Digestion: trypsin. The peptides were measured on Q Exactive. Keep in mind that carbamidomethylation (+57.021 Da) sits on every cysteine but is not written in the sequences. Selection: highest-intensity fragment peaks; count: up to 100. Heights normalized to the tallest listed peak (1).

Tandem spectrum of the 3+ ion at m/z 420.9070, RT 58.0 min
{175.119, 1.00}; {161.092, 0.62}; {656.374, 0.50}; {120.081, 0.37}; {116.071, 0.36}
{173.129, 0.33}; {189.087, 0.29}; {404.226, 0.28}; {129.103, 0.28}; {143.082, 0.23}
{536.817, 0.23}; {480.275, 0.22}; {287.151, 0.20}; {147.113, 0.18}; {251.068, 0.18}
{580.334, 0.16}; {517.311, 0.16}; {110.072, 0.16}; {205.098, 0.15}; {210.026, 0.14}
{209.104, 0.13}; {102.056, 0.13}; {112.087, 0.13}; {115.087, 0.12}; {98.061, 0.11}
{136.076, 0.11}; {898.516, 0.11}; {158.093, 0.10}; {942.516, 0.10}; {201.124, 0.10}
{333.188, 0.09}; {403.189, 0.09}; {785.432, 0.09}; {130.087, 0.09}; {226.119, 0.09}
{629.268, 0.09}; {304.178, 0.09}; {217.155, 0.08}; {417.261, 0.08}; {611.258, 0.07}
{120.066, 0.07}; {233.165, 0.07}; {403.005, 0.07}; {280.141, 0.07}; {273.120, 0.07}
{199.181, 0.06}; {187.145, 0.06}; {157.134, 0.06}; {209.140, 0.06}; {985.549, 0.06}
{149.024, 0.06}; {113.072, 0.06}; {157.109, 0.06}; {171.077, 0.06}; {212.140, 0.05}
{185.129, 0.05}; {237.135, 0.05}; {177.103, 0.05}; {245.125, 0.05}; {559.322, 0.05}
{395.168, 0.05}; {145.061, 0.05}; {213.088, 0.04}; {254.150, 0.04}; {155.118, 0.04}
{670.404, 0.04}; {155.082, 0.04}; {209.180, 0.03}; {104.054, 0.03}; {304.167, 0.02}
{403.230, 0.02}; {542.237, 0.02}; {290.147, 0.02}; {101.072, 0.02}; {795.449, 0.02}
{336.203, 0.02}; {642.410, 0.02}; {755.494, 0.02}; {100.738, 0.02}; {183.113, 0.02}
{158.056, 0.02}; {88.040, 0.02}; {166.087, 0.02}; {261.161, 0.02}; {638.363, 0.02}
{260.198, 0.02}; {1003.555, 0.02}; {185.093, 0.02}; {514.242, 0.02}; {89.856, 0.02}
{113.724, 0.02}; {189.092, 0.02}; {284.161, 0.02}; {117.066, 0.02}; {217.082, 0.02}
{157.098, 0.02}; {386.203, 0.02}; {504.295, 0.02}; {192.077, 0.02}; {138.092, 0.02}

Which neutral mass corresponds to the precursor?
1259.699 Da, the result of (m/z minus 1.00728) times 3.

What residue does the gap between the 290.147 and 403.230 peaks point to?
The distance between the peaks is 113.083, which fits the residue mass of leucine or isoleucine (L/I), 113.084.

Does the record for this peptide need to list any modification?
Nope.

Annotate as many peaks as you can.
* 175.119 = y1 +R
* 290.147 = y2 +D
* 403.230 = y3 +L
* 559.322 = y5 +GV
* 656.374 = y6 +P
* 480.275 = y8++ +FR
* 536.817 = y9++ +I
* 580.334 = y10++ +S
* 189.087 = b2 +TS
* 157.109 = y1-H2O
* 158.093 = y1-NH3
* 273.120 = y2-NH3
* 386.203 = y3-NH3
* 638.363 = y6-H2O
* 795.449 = y7-NH3
* 942.516 = y8-NH3
* 171.077 = b2-H2O
* 284.161 = b3-H2O
* 161.092 = a2
* 254.150 = PGV internal
* 417.261 = IFR internal
* 504.295 = SIFR internal
* 88.040 = imm(D)
* 112.087 = imm(R-NH3)
* 120.081 = imm(F)

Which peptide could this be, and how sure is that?
TSIFRPGVLDR - 0.99

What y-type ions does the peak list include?
y1, y2, y3, y5, y6, y8, y9 and y10.